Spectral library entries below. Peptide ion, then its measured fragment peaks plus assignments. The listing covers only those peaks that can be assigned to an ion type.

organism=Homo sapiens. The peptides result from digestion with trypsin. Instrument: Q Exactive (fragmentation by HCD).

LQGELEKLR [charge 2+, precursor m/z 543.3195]
(101.071 | 280) Imm-Q
(102.055 | 327) Imm-E
(158.092 | 189) y1-17
(159.076 | 162) int(GE-28)
(175.119 | 1357) y1
(186.087 | 194) int(QG)
(187.071 | 195) int(GE)
(214.154 | 247) a2
(215.139 | 215) int(EL-28)
(225.123 | 888) b2-17
(240.134 | 210) int(EK-18)
(242.150 | 1544) b2
(243.133 | 151) int(EL)
(258.144 | 168) int(EK)
(288.202 | 399) y2
(299.171 | 326) b3
(315.129 | 194) int(QGE)
(416.297 | 753) y3
(422.749 | 487) y7(2+)
(428.214 | 153) b4
(477.771 | 2050) y8-18(2+)
(478.264 | 2791) y8-17(2+)
(486.777 | 786) y8(2+)
(545.340 | 1122) y4
(658.423 | 1624) y5
(787.466 | 708) y6
(826.475 | 175) y7-18
(827.462 | 370) y7-17
(844.487 | 10000) y7
(955.519 | 919) y8-17
(972.545 | 833) y8
Probability: 99%

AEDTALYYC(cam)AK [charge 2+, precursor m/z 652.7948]
(102.055 | 2693) Imm-E
(129.102 | 4675) y1-18
(130.086 | 1129) y1-17
(133.043 | 793) Imm-C(cam)
(136.076 | 2217) Imm-Y
(147.113 | 2472) y1
(173.092 | 10000) a2
(189.087 | 914) int(DT-28)
(199.071 | 820) int(DT-18)
(201.087 | 7373) b2
(217.082 | 1810) int(DT)
(218.150 | 1630) y2
(227.066 | 719) int(ED-18)
(245.077 | 1098) int(ED)
(277.154 | 840) int(LY)
(286.176 | 632) int(TAL)
(288.119 | 1364) a3
(316.114 | 2993) b3
(324.101 | 682) int(YC(cam))
(327.133 | 668) int(YY)
(378.180 | 6211) y3
(395.138 | 753) int(YC(cam)A)
(399.151 | 2034) b4-18
(401.203 | 1074) int(DTAL)
(417.161 | 1492) b4
(470.188 | 1057) b5-18
(487.164 | 1143) int(YYC(cam))
(488.198 | 859) b5
(541.243 | 7676) y4
(704.306 | 9268) y5
(817.390 | 8203) y6
(888.427 | 5483) y7
(989.475 | 2932) y8
(1086.493 | 680) y9-18
(1104.501 | 5708) y9
Probability: 99%

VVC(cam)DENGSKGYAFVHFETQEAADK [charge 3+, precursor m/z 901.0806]
(110.071 | 6306) Imm-H
(129.102 | 5493) y1-18
(133.043 | 4565) Imm-C(cam)
(147.112 | 3648) y1
(171.149 | 9085) a2
(199.144 | 4654) b2
(262.140 | 2771) y2
(333.176 | 1086) y3
(404.213 | 1434) y4
(405.105 | 1266) int(C(cam)DE)
(588.269 | 7753) y10(2+)
(762.364 | 1575) y7
(835.028 | 7567) y22(3+)
(856.900 | 1310) y15(2+)
(868.056 | 3286) y23(3+)
(891.403 | 4090) y8
(895.402 | 1029) precursor-17(3+)
(992.975 | 2527) y18(2+)
(1038.472 | 10000) y9
(1049.993 | 2806) y19(2+)
(1114.513 | 2937) y20(2+)
(1163.514 | 2516) y21-17(2+)
(1172.028 | 4680) y21(2+)
(1175.534 | 7309) y10
(1243.528 | 1551) y22-17(2+)
(1244.032 | 2933) y22-17(2+) iso1
(1252.045 | 6874) y22(2+)
(1278.053 | 1067) b23(2+)
(1526.688 | 1418) b14
Probability: 99%

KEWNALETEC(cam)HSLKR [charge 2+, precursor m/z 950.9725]
(175.119 | 4767) y1
(240.134 | 1476) b2-18
(258.145 | 737) b2
(303.214 | 1015) y2
(372.167 | 1130) int(WNA)
(444.223 | 1841) b3
(503.330 | 1661) y4
(541.240 | 2161) b4-17
(612.277 | 1530) b5-17
(629.303 | 1894) b5
(640.388 | 1678) y5
(672.344 | 719) y11(2+)
(725.361 | 973) b6-17
(729.360 | 1333) y12(2+)
(742.388 | 2211) b6
(800.418 | 2925) y6
(813.888 | 1692) y13-17(2+)
(822.400 | 8132) y13(2+)
(871.429 | 1853) b7
(877.922 | 1267) y14-18(2+)
(929.462 | 2927) y7
(941.972 | 6676) precursor-18(2+)
(942.460 | 9735) precursor-17(2+)
(1030.508 | 7530) y8
(1101.518 | 779) b9
(1141.542 | 890) y9-18
(1142.525 | 717) y9-17
(1159.551 | 10000) y9
(1272.635 | 9644) y10
(1343.673 | 5708) y11
(1457.715 | 4813) y12
(1598.727 | 882) b13
(1643.793 | 2719) y13
(1726.817 | 1584) b14
(1772.833 | 791) y14
Probability: 99%